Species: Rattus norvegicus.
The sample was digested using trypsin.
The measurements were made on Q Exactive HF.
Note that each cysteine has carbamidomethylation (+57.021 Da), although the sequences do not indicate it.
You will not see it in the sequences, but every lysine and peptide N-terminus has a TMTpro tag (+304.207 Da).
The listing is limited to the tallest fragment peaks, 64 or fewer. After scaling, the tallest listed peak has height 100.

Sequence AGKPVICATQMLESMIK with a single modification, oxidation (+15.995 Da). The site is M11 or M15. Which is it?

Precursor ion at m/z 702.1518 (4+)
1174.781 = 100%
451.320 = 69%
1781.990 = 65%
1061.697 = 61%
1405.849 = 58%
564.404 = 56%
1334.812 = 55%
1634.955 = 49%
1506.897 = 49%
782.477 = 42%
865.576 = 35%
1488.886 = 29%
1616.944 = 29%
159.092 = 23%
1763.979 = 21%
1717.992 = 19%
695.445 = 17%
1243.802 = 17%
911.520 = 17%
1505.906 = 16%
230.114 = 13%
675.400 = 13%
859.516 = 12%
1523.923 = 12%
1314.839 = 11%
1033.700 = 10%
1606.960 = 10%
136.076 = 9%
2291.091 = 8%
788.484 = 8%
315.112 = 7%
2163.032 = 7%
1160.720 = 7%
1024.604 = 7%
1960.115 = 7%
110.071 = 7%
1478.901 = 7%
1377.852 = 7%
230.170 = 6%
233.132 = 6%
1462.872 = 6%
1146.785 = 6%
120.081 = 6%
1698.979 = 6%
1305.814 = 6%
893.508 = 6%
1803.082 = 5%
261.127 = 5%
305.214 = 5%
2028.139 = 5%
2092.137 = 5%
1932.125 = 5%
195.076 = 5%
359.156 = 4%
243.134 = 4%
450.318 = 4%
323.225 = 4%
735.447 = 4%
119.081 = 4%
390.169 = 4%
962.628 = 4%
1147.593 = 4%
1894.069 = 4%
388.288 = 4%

y3 at 695.445, y4 at 782.477 and b11 at 1781.990 will fit M11 but will not fit M15. Site: M11. Peptide: AGKPVICATQM[Oxidation]LESMIK.

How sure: 0.99
Peak annotations: 451.320 is y1, 564.404 is y2, 695.445 is y3, 782.477 is y4, 911.520 is y5, 1024.604 is y6, 865.576 is b3, 962.628 is b4, 1061.697 is b5, 1174.781 is b6, 1334.812 is b7, 1405.849 is b8, 1506.897 is b9, 1634.955 is b10, 1781.990 is b11, 893.508 is y5-H2O, 1488.886 is b9-H2O, 1616.944 is b10-H2O, 1717.992 is b11-CH4SO, 1763.979 is b11-H2O, 1960.115 is b13-CH4SO, 1033.700 is a5, 1146.785 is a6, 1377.852 is a8, 1478.901 is a9, 1606.960 is a10, 230.114 is internal-TQ, 233.132 is internal-M[Oxidation]L-CO, 243.134 is internal-LE, 261.127 is internal-M[Oxidation]L, 390.169 is internal-M[Oxidation]LE, 305.214 is intact tag